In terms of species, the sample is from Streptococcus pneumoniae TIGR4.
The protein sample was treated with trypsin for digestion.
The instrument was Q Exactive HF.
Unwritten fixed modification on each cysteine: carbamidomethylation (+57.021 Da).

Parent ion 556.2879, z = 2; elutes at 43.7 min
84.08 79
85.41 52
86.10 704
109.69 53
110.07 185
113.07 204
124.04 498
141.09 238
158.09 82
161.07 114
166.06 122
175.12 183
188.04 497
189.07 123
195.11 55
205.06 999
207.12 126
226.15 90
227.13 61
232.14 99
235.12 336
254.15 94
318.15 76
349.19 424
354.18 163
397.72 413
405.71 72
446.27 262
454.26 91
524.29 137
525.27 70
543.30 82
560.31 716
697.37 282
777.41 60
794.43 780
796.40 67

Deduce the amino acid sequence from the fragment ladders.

A neutral mass of 1110.561 Da follows from the precursor at m/z 556.2879 with charge 2+.

The y ladder begins at 19.018 (water plus a proton) and is read from the C-terminus:
y1 175.12: +156.10 = R
y2 232.14: +57.02 = G
y4 446.27: +214.13 = tentatively L/I + T, order unknown
y5 560.31: +114.04 = N
y6 697.37: +137.06 = H
y7 794.43: +97.06 = P
What remains between the final y ion and the whole peptide (MH+)? 317.14 = tentatively M + W, order unknown

Starting from a proton (1.007), the b series reads from the N-terminus:
b2 205.06: +204.05 = tentatively G + M(+15.99), order unknown
b3 318.15: +113.09 = L/I

The steps fix [gap 204.05]LPHN[gap 214.13]GR, where a mass stands for residues that they leave open. I and L are not distinguished.

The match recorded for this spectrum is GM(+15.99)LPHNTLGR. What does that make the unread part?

GM(+15.99) weighs 204.057, for the gap of 204.05.
TL weighs 214.132, for the gap of 214.13.
Its calculated mass is 1110.560 Da, and the precursor gives 1110.561.

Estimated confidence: high, 99%
Peaks accounted for: 175.12 is y1; 232.14 is y2; 446.27 is y4; 560.31 is y5; 697.37 is y6; 349.19 is y6^2; 794.43 is y7; 397.72 is y7^2; 454.26 is y8^2; 205.06 is b2; 318.15 is b3; 158.09 is y1-NH3; 777.41 is y7-NH3; 254.15 is b3-CH4SO; 524.29 is precursor-CH4SO^2; 235.12 is PH internal; 86.10 is imm(L/I); 110.07 is imm(H)